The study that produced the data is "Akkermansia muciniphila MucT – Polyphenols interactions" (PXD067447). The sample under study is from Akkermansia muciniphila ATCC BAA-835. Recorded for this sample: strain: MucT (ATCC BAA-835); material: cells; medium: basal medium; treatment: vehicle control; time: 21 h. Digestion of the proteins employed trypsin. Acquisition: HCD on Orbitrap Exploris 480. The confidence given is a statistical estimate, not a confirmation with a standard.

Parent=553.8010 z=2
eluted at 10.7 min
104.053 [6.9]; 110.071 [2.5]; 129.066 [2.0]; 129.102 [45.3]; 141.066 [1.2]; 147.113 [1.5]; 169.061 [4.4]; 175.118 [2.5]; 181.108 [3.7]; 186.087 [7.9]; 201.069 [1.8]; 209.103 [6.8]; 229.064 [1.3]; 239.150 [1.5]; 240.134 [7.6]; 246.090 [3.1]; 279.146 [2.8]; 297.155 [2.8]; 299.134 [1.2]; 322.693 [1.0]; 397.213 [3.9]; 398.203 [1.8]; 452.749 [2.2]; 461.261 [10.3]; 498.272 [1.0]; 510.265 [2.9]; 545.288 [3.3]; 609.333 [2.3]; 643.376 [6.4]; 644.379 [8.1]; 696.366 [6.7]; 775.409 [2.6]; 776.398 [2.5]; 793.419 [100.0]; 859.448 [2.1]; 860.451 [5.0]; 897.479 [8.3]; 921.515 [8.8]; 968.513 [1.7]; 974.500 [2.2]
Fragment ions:
175.118: y1 +R
793.419: y7
397.213: y7²⁺
921.515: y8 +K
461.261: y8²⁺
186.087: b2 +QG
775.409: y7-H2O
776.398: y7-NH3
452.749: y8-NH3²⁺
169.061: b2-NH3
297.155: b3-NH3
545.288: prec-NH3²⁺
Possible identities: {"QGKSAEAFLR": "90%"}
Mods: none; Chemical formula: C48H79N15O15; Calculated mass: 1105.5880 Da; Mass error: -0.5 ppm; Backbone bonds with an ion: 3 of 9; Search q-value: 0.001; Taxon: Akkermansia muciniphila; Observed mass: 1105.587 Da; Residues the ladder does not order: Q1-G2, S4-L9